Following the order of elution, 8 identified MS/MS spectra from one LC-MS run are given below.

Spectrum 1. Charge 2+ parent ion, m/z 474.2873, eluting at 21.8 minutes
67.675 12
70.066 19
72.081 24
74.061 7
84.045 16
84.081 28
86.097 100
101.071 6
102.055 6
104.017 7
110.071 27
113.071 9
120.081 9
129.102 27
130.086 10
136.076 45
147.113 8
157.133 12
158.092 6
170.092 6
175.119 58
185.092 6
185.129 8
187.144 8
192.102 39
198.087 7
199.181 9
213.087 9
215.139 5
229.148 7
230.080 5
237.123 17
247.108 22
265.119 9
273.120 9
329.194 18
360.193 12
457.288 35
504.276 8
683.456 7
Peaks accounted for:
y1 +K	147.113
y4 +PGR	457.288
y4(2+)	229.148
y6 +II	683.456
b2 +YT	265.119
y1-H2O	129.102
y1-NH3	130.086
b2-H2O	247.108
b3-H2O	360.193
a2	237.123
internal TI-CO	187.144
internal TI	215.139
Imm-P	70.066
Imm-T	74.061
Imm-K-NH3	84.081
Imm-L/I	86.097
Imm-Y	136.076
Best match: YTIIPGRK
Reliability: 90%
Monoisotopic mass: 946.5600 Da

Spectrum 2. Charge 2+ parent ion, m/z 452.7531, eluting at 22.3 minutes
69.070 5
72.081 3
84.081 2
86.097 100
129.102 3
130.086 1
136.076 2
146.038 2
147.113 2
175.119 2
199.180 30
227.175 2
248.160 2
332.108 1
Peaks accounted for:
y1 +K	147.113
y2 +T	248.160
b2 +II	227.175
y1-H2O	129.102
y1-NH3	130.086
a2	199.180
internal DTD	332.108
Imm-V	72.081
Imm-K-NH3	84.081
Imm-L/I	86.097
Best match: IIDTDVTK
Reliability: 90%
Monoisotopic mass: 903.4913 Da

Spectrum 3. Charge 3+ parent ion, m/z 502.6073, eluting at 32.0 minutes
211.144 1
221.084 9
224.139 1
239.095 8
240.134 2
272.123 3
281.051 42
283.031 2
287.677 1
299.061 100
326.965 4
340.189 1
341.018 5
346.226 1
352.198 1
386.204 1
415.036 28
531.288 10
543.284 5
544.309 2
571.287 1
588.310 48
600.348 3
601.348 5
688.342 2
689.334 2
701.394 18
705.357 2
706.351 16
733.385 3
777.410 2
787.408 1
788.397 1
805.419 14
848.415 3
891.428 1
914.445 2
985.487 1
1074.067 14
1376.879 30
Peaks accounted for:
y5	531.288
y6 +G	588.310
y7 +I	701.394
b6	543.284
b7 +Y	706.351
b8 +V	805.419
y6-NH3	571.287
b7-H2O	688.342
b8-H2O	787.408
b8-NH3	788.397
Best match: KANASAYVIGGEGIR
Reliability: 90%
Monoisotopic mass: 1504.7998 Da

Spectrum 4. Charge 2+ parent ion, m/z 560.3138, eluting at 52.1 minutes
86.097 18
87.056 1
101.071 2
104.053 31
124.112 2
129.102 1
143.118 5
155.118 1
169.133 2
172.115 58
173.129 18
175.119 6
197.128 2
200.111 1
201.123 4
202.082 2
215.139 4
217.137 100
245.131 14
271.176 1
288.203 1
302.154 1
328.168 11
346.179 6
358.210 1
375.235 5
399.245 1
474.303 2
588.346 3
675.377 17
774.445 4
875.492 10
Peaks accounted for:
y1 +R	175.119
y2 +L	288.203
y3 +S	375.235
y4 +V	474.303
y5 +N	588.346
y6 +S	675.377
y7 +V	774.445
y8 +T	875.492
b2 +MI	245.131
b3 +T	346.179
y2-NH3	271.176
y3-NH3	358.210
b3-H2O	328.168
a2	217.137
internal TV-CO	173.129
internal IT-H2O	197.128
internal TV	201.123
internal SN	202.082
internal IT	215.139
Imm-L/I	86.097
Imm-N	87.056
Imm-M	104.053
Best match: MITVSNVSLR
Reliability: 99%
Monoisotopic mass: 1118.6118 Da

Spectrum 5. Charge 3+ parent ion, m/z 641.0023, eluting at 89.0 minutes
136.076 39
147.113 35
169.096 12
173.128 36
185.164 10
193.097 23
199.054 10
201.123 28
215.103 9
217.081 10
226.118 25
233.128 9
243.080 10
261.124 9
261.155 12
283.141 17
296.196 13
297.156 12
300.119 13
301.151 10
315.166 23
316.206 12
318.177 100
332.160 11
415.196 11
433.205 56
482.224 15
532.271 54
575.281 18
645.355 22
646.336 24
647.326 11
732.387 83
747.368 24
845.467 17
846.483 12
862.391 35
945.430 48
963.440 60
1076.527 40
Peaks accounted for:
y1 +K	147.113
y2 +N	261.155
y3 +G	318.177
y4 +D	433.205
y5 +V	532.271
y6 +L	645.355
y7 +S	732.387
y8 +L	845.467
b3 +KGE	315.166
b5 +PY	575.281
b7 +AT	747.368
b8 +D	862.391
b9 +T	963.440
b9(2+)	482.224
b10 +L	1076.527
y3-NH3	301.151
y4-H2O	415.196
b2-NH3	169.096
b3-H2O	297.156
b9-H2O	945.430
internal LS-CO	173.128
internal LS	201.123
internal VD	215.103
internal TD	217.081
internal PY-CO	233.128
internal PY	261.124
internal PYA	332.160
Imm-Y	136.076
Best match: KGEPYATDTLLSLVDGNK
Reliability: 99%
Monoisotopic mass: 1919.9840 Da

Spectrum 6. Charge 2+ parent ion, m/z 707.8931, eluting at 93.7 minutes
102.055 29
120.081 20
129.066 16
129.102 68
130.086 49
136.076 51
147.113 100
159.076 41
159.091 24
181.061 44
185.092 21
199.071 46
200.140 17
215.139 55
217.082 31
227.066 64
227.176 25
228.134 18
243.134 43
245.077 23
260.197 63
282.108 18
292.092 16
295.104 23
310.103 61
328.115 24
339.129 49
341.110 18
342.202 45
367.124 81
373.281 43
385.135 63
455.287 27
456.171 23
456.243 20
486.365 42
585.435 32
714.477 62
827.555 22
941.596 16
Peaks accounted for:
y1 +K	147.113
y2 +L	260.197
y3 +L	373.281
y4 +L	486.365
y5 +V	585.435
y6 +E	714.477
y7 +I	827.555
y8 +N	941.596
b2 +ED	245.077
y1-H2O	129.102
y1-NH3	130.086
b2-H2O	227.066
b3-H2O	328.115
b4-H2O	385.135
b5-H2O	456.171
a1	102.055
a2	217.082
internal GA	129.066
internal TG	159.076
internal NI-CO	200.140
internal IE-CO	215.139
internal LL	227.176
internal NI	228.134
internal IE	243.134
internal IEV	342.202
internal IEVL	455.287
internal NIEV	456.243
Best match: EDTGANIEVLLLK
Reliability: 99%
Monoisotopic mass: 1413.7715 Da

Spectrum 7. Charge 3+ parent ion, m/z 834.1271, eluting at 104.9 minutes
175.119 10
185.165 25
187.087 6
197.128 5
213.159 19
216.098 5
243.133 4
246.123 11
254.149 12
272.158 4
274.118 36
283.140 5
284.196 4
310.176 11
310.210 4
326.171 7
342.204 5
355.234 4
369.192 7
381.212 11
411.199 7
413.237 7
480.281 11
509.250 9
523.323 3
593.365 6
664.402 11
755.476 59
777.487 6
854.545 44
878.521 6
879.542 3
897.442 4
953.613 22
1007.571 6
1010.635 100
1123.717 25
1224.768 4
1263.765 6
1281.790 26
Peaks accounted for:
y2 +YK	310.176
y3 +A	381.212
y4 +V	480.281
y5 +I	593.365
y6 +A	664.402
y7 +L	777.487
y9 +ET	1007.571
b2 +LV	213.159
b3 +E	342.204
b4 +A	413.237
a2	185.165
internal PAN	283.140
internal AIV	284.196
internal AIVA	355.234
internal PANQ	411.199
Best match: LVEAPANQSLSQAALETLAIVAYK
Reliability: 90%
Monoisotopic mass: 2499.3585 Da
Another precursor seems to contribute: SWLGTLGVVPVISALR [z=2] - y1 175.119, b2 274.118, y7 755.476, y8 854.545, y9 953.613, y10 1010.635, y11 1123.717, y12 1224.768, y13 1281.790

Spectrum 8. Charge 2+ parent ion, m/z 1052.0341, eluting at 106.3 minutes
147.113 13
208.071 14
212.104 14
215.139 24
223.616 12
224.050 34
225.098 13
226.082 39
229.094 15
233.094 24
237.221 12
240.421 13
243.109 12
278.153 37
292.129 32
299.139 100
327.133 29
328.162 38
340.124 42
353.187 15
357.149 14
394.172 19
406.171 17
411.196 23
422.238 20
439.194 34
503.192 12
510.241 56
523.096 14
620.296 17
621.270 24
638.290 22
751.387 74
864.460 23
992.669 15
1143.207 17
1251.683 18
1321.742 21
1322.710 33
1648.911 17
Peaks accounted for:
y1 +K	147.113
y2 +M	278.153
y4 +TM	510.241
y5 +Q	638.290
y6 +L	751.387
y7 +L	864.460
y12	1321.742
b2 +YY	327.133
y5-H2O	620.296
y5-NH3	621.270
a2	299.139
internal TL	215.139
internal NN	229.094
internal TM	233.094
internal QN	243.109
internal YQ	292.129
internal NNV	328.162
internal QNN	357.149
internal YQN	406.171
Best match: YYQNNVAATLTLLQTMMK
Reliability: 90%
Monoisotopic mass: 2102.0540 Da

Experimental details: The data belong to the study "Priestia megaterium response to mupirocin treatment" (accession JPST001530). The sample is from Priestia megaterium NBRC 15308 = ATCC 14581. The study examines the expression of two isoleucyl-tRNA synthetase genes (ileS1, constitutive; ileS2, stress-induced and conferring mupirocin resistance) in Priestia megaterium. Cells were grown under control conditions and with mupirocin, and their proteomes were analysed. Experimental condition: strain: NBRC 15308 (ATCC 14581). Enzymatic digestion was performed using trypsin. Instrument | Q Exactive.